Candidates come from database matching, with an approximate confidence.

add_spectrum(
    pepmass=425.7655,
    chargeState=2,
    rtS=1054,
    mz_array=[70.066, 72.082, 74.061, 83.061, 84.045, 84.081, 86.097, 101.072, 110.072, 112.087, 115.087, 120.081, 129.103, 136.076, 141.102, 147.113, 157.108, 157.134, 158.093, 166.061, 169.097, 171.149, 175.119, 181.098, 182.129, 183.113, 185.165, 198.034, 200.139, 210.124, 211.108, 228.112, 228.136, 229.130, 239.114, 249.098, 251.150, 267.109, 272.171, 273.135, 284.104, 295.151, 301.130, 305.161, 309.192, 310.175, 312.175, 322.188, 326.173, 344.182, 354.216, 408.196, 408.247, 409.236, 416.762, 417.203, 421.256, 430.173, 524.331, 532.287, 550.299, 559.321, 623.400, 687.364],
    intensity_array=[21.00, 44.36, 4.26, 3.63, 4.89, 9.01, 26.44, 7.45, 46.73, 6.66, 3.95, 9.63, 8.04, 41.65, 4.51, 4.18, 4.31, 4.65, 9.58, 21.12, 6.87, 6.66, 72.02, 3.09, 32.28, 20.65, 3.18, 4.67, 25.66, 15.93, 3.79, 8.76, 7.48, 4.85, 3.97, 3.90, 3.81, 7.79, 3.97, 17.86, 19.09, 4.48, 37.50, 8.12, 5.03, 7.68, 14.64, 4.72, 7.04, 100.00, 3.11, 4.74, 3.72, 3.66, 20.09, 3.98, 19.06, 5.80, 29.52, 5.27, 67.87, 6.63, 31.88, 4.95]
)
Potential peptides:
1. QVVVIHR, 0.95
Modifications: none
Chemical formula: C38H67N13O9
Monoisotopic mass: 849.5185 Da
Error: -2.4 ppm
Cleavages seen: 4 of 6
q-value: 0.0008
Protein match: Threonine--tRNA ligase (thrS, Q0RTX6)
Precursor neutral mass: 849.516 Da
Residues whose order the peaks leave open: Q1-V2, V4-I5
Fragment ions:
72.082	imm. V
84.045	imm. Q-NH3
86.097	imm. L/I
101.072	a1
110.072	imm. H
112.087	imm. R-NH3
157.108	y1-H2O
158.093	y1-NH3
175.119	y1
200.139	a2
210.124	b2-H2O
211.108	b2-NH3
228.136	b2
295.151	y2-NH3
309.192	b3-H2O
310.175	b3-NH3
312.175	y2
416.762	precursor-H2O(2+)
524.331	y4
623.400	y5

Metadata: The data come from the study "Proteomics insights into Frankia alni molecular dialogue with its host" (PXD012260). Sample from Frankia alni ACN14a. Sample details: strain: ACN14a. The proteins were cleaved with trypsin. The peptides were measured on Q Exactive.